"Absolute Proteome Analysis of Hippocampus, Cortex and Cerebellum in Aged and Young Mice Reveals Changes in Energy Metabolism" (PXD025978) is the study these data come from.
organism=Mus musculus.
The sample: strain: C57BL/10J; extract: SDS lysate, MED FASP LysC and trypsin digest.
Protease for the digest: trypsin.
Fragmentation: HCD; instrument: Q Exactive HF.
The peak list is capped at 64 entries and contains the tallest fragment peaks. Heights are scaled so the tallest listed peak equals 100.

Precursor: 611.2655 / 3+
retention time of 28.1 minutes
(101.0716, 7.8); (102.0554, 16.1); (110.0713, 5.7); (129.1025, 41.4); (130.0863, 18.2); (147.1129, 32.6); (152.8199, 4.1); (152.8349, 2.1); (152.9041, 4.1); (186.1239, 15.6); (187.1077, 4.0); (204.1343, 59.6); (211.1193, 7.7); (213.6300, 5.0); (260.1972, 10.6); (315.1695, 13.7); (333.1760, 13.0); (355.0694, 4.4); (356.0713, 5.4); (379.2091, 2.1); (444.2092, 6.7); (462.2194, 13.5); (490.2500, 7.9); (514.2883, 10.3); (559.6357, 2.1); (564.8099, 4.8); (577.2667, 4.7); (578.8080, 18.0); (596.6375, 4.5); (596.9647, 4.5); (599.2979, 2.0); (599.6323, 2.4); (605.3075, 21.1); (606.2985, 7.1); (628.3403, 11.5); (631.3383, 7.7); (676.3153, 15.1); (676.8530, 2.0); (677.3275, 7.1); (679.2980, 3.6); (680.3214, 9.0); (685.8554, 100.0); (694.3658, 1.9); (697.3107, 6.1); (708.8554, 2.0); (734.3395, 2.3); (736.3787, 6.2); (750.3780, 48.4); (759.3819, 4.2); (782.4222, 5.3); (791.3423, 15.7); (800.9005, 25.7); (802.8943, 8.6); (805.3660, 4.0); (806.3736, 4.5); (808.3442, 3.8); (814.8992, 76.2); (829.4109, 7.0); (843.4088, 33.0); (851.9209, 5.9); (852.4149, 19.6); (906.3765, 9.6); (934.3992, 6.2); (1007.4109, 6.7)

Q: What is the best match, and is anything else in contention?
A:
* QLHQSCQTDDGEDDLK (confidence 99%)

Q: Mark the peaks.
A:
  129.1025 y1-H2O
  147.1129 y1
  130.0863 y1-NH3
  102.0554 imm. E
  791.3423 y7
  676.3153 y6
  260.1972 y2
  906.3765 y8
  490.2500 y4
  101.0716 a1
  1007.4109 y9
  697.3107 b6
  110.0713 imm. H
  808.3442 b7-NH3
  679.2980 b6-H2O
  379.2091 b3

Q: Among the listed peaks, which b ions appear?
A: b3 and b6.